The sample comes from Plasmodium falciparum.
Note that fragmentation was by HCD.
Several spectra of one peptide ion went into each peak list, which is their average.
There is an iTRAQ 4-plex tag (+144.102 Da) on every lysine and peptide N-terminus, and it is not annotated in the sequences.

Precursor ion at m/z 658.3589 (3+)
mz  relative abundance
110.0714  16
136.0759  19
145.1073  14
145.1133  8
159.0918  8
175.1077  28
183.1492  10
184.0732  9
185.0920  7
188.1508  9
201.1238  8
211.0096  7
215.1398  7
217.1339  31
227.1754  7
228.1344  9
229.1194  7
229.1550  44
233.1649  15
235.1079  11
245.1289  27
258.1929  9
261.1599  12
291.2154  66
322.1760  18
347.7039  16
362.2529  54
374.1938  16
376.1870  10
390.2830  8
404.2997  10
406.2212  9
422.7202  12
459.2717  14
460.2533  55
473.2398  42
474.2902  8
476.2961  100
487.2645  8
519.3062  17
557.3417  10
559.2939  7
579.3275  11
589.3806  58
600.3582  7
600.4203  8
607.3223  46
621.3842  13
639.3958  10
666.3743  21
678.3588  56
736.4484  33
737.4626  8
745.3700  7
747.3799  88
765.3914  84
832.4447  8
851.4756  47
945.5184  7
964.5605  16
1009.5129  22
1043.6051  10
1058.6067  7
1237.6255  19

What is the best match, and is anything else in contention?
1. ISDFASPFLDFINAK [0.99]

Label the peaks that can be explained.
476.2961 y3, 747.3799 b6-H2O, 765.3914 b6, 291.2154 y1, 589.3806 y4, 678.3588 b5, 460.2533 b3, 362.2529 y2, 851.4756 y6, 607.3223 b4, 473.2398 PFLD internal, 736.4484 y5, 217.1339 PF-CO internal, 245.1289 PF internal, 1009.5129 b8, 1237.6255 b10, 964.5605 y7, 233.1649 FL-CO internal, 459.2717 y3-NH3, 145.1073 intact tag, 261.1599 FL internal, 579.3275 a4, 376.1870 FLD internal, 258.1929 b1, 228.1344 IN internal, 737.4626 y5 isotope, 201.1238 LD-CO internal, 185.0920 SP internal, 229.1194 LD internal

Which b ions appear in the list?
b1, b3, b4, b5, b6, b8 and b10.